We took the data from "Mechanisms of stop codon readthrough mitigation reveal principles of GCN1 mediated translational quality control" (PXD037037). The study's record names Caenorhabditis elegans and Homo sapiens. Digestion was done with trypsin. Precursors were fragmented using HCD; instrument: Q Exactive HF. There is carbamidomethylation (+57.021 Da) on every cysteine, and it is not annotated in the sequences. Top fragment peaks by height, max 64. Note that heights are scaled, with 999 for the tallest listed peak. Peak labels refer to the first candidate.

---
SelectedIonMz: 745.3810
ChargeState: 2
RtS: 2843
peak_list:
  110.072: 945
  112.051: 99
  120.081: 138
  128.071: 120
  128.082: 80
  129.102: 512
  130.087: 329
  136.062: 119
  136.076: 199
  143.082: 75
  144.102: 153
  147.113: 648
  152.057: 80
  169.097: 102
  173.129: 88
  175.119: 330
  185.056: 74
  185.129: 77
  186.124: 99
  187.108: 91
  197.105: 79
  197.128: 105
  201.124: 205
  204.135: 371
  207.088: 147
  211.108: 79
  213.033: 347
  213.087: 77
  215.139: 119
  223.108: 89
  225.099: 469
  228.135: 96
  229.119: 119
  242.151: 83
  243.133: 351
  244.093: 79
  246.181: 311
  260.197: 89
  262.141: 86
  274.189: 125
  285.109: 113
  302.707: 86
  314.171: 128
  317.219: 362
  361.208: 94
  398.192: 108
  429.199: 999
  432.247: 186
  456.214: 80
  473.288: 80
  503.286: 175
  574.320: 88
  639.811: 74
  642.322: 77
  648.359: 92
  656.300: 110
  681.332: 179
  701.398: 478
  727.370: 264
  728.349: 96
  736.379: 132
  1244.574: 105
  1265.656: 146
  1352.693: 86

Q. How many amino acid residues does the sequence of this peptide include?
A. 15 amino acid residues.

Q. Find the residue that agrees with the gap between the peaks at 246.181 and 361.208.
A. The distance between the peaks is 115.027, which fits the residue mass of aspartate (D), 115.027.

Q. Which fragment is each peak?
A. 147.11 (y1 +K) | 246.18 (y2 +V) | 361.21 (y3 +D) | 648.36 (y6 +SSI) | 1265.66 (y13) | 1352.69 (y14 +S) | 225.10 (b2 +HS) | 656.30 (b7) | 1244.57 (b13) | 129.10 (y1-H2O) | 130.09 (y1-NH3) | 207.09 (b2-H2O) | 456.21 (b10-H2O++) | 197.11 (a2) | 736.38 (precursor-H2O++) | 110.07 (immonium H)

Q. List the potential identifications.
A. HSTTSAASVSSIDVK - near certain

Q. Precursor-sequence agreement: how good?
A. Theoretical m/z 745.3783; mass error +3.7 ppm.

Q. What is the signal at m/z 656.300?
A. You are looking at b7 at m/z 656.300, which corresponds to the first 7 residues (HSTTSAA), charge 1+.

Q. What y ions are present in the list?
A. y1, y2, y3, y6, y13 and y14.